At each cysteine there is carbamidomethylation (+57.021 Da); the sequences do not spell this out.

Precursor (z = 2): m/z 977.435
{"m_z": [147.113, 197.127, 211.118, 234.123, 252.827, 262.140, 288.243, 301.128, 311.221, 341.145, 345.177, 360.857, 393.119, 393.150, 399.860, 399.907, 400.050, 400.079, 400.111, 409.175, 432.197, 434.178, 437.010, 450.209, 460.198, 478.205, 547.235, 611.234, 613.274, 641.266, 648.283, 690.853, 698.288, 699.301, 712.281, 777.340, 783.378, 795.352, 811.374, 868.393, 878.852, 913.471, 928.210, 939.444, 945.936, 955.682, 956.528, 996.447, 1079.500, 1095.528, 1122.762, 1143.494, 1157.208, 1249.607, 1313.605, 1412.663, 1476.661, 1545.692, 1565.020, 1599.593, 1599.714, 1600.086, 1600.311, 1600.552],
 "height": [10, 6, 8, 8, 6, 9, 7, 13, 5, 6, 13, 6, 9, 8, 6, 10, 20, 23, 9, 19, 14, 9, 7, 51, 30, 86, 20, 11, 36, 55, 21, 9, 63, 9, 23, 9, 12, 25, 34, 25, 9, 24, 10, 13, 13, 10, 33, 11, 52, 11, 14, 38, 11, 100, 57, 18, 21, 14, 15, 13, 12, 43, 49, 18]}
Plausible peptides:
#1 AN(-nh3)ATHYGLGAGVFTSDM(ox)DK: medium, 70%
#2 something unlisted: very low, 30%
Measured neutral mass: 1952.855 Da
Assignments:
147.113 → y1
262.140 → y2
301.128 → int HY
341.145 → b4
345.177 → y3-CH4SO
409.175 → y3
450.209 → a5
460.198 → b5-H2O
478.205 → b5
547.235 → y5-CH4SO
611.234 → y5
613.274 → a6
641.266 → b6
648.283 → y6-CH4SO
698.288 → b7
712.281 → y6
783.378 → a8
795.352 → y7-CH4SO
811.374 → b8
868.393 → b9
996.447 → b11
1079.500 → y11-CH4SO
1095.528 → b12
1143.494 → y11
1249.607 → y13-CH4SO
1313.605 → y13
1412.663 → b15-H2O
1476.661 → y14
1545.692 → b16

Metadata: Organism(s): Schistosoma mansoni. Sample details: material: esophageal fragment of adult worm; time: adult, 45 days after mouse infection. The protein sample was treated with trypsin for digestion. Which instrument? Q Exactive HF.